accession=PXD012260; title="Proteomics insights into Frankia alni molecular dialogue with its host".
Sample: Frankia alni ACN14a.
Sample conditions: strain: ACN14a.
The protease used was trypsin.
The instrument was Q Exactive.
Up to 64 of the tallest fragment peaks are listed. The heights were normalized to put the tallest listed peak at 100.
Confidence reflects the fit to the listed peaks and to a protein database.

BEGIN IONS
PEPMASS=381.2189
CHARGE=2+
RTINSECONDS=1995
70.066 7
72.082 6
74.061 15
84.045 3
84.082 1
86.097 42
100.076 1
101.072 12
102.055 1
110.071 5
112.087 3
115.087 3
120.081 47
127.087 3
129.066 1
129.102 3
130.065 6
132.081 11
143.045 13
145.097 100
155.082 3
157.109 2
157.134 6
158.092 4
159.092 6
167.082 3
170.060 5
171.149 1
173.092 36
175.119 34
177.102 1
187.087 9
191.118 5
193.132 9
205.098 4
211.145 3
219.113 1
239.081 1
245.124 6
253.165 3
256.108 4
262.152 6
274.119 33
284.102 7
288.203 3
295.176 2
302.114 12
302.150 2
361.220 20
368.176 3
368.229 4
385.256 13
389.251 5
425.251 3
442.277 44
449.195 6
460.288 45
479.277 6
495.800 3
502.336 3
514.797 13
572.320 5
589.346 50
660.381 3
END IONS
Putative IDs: {"TAFGPLR": "confident, 99%"}
Modifications: none | Formula: C35H56N10O9 | Matched intensity: 60% | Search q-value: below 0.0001 | Order not fixed by the main ion series: none
Explained peaks:
imm(P)	70.066
a(1)	74.061
imm(L/I)	86.097
imm(R-NH3)	112.087
imm(F)	120.081
a(2)	145.097
b(2)-H2O	155.082
y(1)-H2O	157.109
y(1)-NH3	158.092
b(2)	173.092
y(1)	175.119
internal FG-CO	177.102
internal AF-CO	191.118
internal FG	205.098
internal PL	211.145
internal AF	219.113
y(2)	288.203
y(5)^2	295.176
b(3)-H2O	302.150
y(3)-NH3	368.229
y(3)	385.256
y(4)-NH3	425.251
y(4)	442.277
y(5)-NH3	572.320
y(5)	589.346
y(6)	660.381